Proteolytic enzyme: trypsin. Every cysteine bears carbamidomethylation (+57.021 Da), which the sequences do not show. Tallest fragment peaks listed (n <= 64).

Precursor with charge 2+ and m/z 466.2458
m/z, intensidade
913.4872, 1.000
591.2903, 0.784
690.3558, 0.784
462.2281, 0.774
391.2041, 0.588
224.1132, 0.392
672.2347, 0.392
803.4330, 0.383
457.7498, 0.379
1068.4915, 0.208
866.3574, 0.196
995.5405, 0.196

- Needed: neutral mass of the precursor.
  The expression (m/z − 1.00728) × 2 evaluates to 930.477 Da.

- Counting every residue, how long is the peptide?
  The peptide has 8 residues.

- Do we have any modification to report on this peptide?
  No modifications to list.

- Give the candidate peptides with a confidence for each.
  * QLVEASER, 0.99

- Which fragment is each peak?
  391.2041 -> y3, 462.2281 -> y4, 591.2903 -> y5, 690.3558 -> y6, 803.4330 -> y7, 457.7498 -> prec-NH3 2+

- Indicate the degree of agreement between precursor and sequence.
  That is an error of 0.0 ppm, since the calculated m/z is 466.2458.